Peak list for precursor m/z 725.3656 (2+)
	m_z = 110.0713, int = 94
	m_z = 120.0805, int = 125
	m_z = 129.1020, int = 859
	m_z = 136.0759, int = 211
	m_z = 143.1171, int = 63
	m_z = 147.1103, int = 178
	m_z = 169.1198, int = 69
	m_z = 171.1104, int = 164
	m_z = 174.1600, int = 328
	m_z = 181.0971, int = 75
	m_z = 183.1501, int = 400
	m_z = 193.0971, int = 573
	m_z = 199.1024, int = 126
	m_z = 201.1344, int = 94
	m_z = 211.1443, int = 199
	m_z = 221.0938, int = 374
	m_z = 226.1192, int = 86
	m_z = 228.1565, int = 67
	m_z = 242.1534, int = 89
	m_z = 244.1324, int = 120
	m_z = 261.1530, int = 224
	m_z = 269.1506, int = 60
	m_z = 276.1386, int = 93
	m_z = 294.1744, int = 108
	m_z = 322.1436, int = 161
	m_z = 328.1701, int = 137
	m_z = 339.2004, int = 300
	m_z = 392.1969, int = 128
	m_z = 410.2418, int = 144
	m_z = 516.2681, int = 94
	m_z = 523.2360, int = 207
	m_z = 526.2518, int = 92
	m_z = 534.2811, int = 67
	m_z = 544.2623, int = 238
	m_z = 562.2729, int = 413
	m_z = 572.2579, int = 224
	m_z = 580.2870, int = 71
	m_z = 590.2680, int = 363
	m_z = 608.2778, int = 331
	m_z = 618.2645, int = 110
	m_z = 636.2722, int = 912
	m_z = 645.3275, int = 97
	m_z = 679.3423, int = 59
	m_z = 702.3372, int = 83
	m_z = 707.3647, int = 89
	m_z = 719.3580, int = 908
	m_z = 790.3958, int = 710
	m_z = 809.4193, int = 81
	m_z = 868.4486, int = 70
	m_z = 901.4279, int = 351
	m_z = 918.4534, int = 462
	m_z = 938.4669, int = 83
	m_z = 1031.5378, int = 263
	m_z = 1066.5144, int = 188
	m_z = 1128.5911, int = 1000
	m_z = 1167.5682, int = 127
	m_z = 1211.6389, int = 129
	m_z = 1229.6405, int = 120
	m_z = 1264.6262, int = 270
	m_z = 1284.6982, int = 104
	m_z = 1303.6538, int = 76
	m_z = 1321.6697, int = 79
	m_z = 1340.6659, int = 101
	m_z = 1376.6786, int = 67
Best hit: GYTPLQAPVMMNK
ID confidence: high
PTMs: none
Chemical formula: C64H104N16O18S2
Calculated mass: 1448.7156 Da
Precursor error: +0.7 ppm
Explained intensity: 58%
Bonds covered: 10 of 12
Precursor neutral mass: 1448.717 Da
Order not fixed by the main ion series: G1-Y2, P8-V9
Interpreted peaks:
129.1020: y1-H2O
136.0759: imm(Y)
147.1103: y1
183.1501: internal-PL-CO
193.0971: a2
211.1443: internal-PL
221.0938: b2
244.1324: y2-NH3
261.1530: y2
322.1436: b3
328.1701: internal-PVM
339.2004: internal-PLQ
392.1969: y3
410.2418: internal-PLQA
516.2681: y9²⁺
523.2360: y4
702.3372: y6-NH3
719.3580: y6
790.3958: y7
901.4279: y8-NH3
918.4534: y8
1031.5378: y9
1128.5911: y10
1211.6389: y11-H2O
1229.6405: y11

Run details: Enzymatic digestion was performed using trypsin.